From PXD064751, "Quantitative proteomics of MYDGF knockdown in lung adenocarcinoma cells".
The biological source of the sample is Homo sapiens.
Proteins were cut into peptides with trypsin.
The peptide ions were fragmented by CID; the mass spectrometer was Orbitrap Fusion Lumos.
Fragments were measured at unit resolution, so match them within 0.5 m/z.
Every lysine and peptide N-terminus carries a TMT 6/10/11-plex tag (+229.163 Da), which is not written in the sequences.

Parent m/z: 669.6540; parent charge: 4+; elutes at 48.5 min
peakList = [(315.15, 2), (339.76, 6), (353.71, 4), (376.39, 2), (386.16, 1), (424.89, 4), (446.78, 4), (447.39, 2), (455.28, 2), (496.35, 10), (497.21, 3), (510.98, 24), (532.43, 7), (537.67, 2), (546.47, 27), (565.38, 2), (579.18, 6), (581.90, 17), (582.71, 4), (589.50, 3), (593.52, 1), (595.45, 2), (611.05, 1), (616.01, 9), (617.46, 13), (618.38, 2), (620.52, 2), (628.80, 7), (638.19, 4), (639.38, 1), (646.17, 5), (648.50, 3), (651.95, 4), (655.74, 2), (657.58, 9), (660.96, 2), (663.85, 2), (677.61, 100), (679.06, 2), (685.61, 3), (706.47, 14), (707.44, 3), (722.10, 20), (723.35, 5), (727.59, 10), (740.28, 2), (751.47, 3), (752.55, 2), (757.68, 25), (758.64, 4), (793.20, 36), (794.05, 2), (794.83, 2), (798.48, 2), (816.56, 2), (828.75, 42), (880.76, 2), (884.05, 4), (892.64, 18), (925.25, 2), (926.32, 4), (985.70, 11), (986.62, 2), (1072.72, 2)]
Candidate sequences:
  EHPLWQAAAIVPFLLLDKR	0.99
PTMs: only the fixed ones
Molecular formula: C122[13C]8H205N29[15N]2O29
Mass error: +5.2 ppm
Cleavages seen: 9 of 18
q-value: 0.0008
Taxon: Homo sapiens
Neutral mass: 2674.587 Da
Residues the ladder does not order: E1-H2, P3-L4, I10-V11, P12-D17, K18-R19
Interpreted peaks: {"b4++": 353.71, "b5++": 446.78, "b2": 496.35, "b2 13C": 497.21, "b6++": 510.98, "y2": 532.43, "b7++": 546.47, "b8++": 581.90, "y8++": 616.01, "b9++": 617.46, "y15+++": 657.58, "b4": 706.47, "b4 13C": 707.44, "y10++": 722.10, "y17+++": 727.59, "y11++": 757.68, "y12++": 793.20, "y13++": 828.75, "b5 or y14++": 892.64, "y15++": 985.70}